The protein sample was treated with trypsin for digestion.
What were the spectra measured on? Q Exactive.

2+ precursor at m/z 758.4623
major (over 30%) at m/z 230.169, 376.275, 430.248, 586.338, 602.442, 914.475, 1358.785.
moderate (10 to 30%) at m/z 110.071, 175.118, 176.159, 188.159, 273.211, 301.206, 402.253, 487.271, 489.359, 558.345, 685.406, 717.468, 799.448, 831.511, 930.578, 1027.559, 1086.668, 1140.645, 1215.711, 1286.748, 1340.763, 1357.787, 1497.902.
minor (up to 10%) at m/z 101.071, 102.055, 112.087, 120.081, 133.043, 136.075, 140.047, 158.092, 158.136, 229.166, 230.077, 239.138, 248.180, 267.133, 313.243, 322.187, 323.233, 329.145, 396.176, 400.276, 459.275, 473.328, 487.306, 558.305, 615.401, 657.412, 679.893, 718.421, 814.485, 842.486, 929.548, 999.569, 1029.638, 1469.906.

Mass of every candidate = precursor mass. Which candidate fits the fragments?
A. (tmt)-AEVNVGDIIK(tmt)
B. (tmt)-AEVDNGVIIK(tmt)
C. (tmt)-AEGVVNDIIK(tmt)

Choose C, (tmt)-AEGVVNDIIK(tmt). Ion types: b and y; matched: 12 for A, 10 for B and 18 for C.

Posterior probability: 0.99
Fragment matches: y1 +K(tmt) 376.28, y2 +I 489.36, y3 +I 602.44, y4 +D 717.47, y5 +N 831.51, y6 +V 930.58, y7 +V 1029.64, y8 +G 1086.67, y9 +E 1215.71, b1 +(tmt)-A 301.21, b2 +E 430.25, b3 +G 487.27, b4 +V 586.34, b5 +V 685.41, b6 +N 799.45, b7 +D 914.48, b8 +I 1027.56, b9 +I 1140.65, y5-NH3 814.49, a1 273.21, a2 402.25, a3 459.28, a4 558.35, a5 657.41, a8 999.57, internal ND 230.08, internal VND 329.15, immonium E 102.06, intact tag 230.17